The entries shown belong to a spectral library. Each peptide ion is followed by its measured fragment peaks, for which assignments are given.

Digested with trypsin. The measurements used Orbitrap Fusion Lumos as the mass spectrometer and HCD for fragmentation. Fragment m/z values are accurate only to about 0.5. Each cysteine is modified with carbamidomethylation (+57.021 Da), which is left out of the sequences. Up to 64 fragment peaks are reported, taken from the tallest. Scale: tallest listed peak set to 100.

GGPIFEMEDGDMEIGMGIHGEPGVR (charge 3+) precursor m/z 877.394
183.1(67)
211.2(12)
212.1(39) b3
261.1(15)
277.1(16)
297.2(54)
325.2(22) b4
376.2(16) y7²⁺
399.2(21)
428.3(78) y4
429.3(19) y4 M+1
433.1(12)
444.2(32)
472.2(21) b5
548.2(23)
555.5(28) y11²⁺
602.5(11)
612.1(18) y12²⁺
614.4(59) y6
615.3(18) y6 M+1
616.4(12)
659.3(15)
676.7(11) y13²⁺
677.5(17) y19³⁺
734.4(13) y7-NH3
742.2(24) y14²⁺
751.4(63) y7
752.4(30) y7 M+1
753.4(12)
824.2(12)
828.2(43) y16²⁺
829.1(21)
839.8(17) y23³⁺
861.4(11) b8
864.5(14) y8
885.7(34) y17²⁺
886.6(12)
921.5(49) y9
922.5(23) y9 M+1
941.0(12)
950.4(37) y18²⁺
1015.8(48) y19²⁺
1016.7(36)
1052.6(24) y10
1053.6(14) y10 M+1
1071.3(21)
1080.2(31) y20²⁺
1081.1(26)
1109.6(100) y11
1110.6(58) y11 M+1
1111.6(31)
1145.4(17)
1153.8(49) y21²⁺
1154.7(43)
1222.7(48) y12
1223.7(29) y12 M+1
1224.7(17)
1351.8(26) y13
1352.8(26) y13 M+1
1482.7(14) y14
1483.8(13) y14 M+1
1654.8(12) y16
1769.9(14) y17
1770.8(14) y17 M+1
ID confidence: high

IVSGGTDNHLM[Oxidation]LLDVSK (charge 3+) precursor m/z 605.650
185.2(65) a2
186.2(14)
201.2(7)
213.2(25) b2
214.1(6)
234.2(23) y2
244.2(7)
294.2(10)
303.3(7)
333.3(17) y3
376.3(13)
409.3(7)
432.3(9) b9-H2O²⁺
447.2(7)
448.3(16) y4
459.3(8)
460.4(6)
475.3(18)
476.4(9)
489.4(8)
561.4(16) y5
566.1(8)
570.4(6)
583.6(10)
587.4(13)
588.3(21)
593.5(9) y10²⁺
596.5(6)
597.5(7)
610.4(6)
636.0(8)
651.0(9) y11²⁺
657.3(6) y6-NH3
669.3(10)
674.4(8) y6
701.4(6) y12²⁺
726.6(12)
729.8(7) y13²⁺
757.5(10)
758.6(22) y14²⁺
759.5(7)
761.2(16)
762.2(8)
770.2(69)
771.2(14)
782.5(11) b15-H2O²⁺
783.5(9)
792.8(7)
793.6(20)
794.5(6)
802.1(100) y15²⁺
803.1(40)
810.5(10)
819.6(8)
821.5(8) y7
851.6(13) y16²⁺
852.6(9)
870.6(8)
934.6(7) y8
939.5(7)
1206.7(8)
1270.6(13)
1271.6(10)
1369.7(7)
ID confidence: high

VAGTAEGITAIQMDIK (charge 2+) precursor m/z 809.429
171.1(24) b2
201.1(7)
212.1(16)
228.2(12) b3
230.1(10)
242.1(7) y2-H2O
260.2(18) y2
283.2(21)
284.1(10)
301.2(18) a4
311.2(13) b4-H2O
326.2(8)
329.1(13) b4
341.2(9)
343.2(7)
344.1(15)
355.1(9)
359.2(10)
372.3(9) a5
375.2(23) y3
382.2(15) b5-H2O
412.3(7)
430.2(12)
454.2(7)
472.3(8)
488.3(11) y4-H2O
506.3(29) y4
507.3(8) y4 M+1
511.4(19) b6-H2O
529.3(8) b6
568.3(10) b7-H2O
579.4(9)
582.4(9)
586.3(9) b7
600.3(9)
616.3(9) y5-H2O
617.4(15) y5-NH3
634.4(41) y5
635.4(9) y5 M+1
660.3(10)
747.4(28) y6
748.4(10) y6 M+1
773.4(7)
800.7(7)
818.5(40) y7
819.5(14) y7 M+1
919.5(100) y8
920.5(40) y8 M+1
921.4(7)
931.6(7)
1032.6(24) y9
1033.6(12) y9 M+1
1089.6(94) y10
1090.6(47) y10 M+1
1157.6(50)
1158.7(26)
1200.6(7) y11-H2O
1218.7(50) y11
1219.7(26) y11 M+1
1289.8(33) y12
1290.7(25) y12 M+1
1390.8(7) y13
1447.8(16) y14
1448.8(15) y14 M+1
ID confidence: high